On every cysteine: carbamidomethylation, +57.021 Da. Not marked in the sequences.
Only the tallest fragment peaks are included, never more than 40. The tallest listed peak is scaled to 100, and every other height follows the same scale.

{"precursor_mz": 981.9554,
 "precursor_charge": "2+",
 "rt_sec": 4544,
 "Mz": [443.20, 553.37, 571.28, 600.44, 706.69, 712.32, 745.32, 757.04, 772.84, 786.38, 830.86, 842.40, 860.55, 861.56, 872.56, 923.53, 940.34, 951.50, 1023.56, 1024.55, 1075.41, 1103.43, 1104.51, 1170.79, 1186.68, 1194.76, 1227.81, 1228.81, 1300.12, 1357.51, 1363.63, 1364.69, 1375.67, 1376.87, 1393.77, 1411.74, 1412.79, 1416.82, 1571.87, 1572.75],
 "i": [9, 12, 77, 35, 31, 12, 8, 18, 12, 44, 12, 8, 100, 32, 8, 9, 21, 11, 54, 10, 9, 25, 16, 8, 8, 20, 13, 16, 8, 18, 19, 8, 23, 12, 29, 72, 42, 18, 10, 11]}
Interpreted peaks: y5 (600.44) | y7 +PY (860.55) | y8 +Y (1023.56) | y9 +F (1170.79) | y10 +G (1227.81) | y12 +PS (1411.74) | y12^2 (706.69) | y13 +C (1571.87) | y13^2 (786.38) | b8 (940.34) | b9 +Y (1103.43) | b11 +PY (1363.63) | y6-H2O (745.32) | y12-H2O (1393.77) | y7+i (861.56) | y8+i (1024.55) | b9+i (1104.51) | b11+i (1364.69) | y12+i (1412.79) | y13+i (1572.75)
Best match: EYVCPSGFYPYPVQTR 0.90
Chemical formula: C91H127N21O26S; Monoisotopic mass: 1961.8982 Da; Precursor error: -1.0 ppm; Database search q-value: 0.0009; Neutral mass: 1961.896 Da; Termini: one end was not made by the enzyme; Order taken from the database: E1-V3, P5-S6, P10-Y11, P12-R16

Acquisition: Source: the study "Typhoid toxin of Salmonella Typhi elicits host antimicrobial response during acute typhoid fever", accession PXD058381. Sample species: Homo sapiens. Experimental condition: material: blood plasma, immunodepleted of 14 abundant proteins. For digestion, trypsin was used. These are CID spectra acquired on LTQ Orbitrap Elite. Fragment m/z values are accurate only to about 0.5.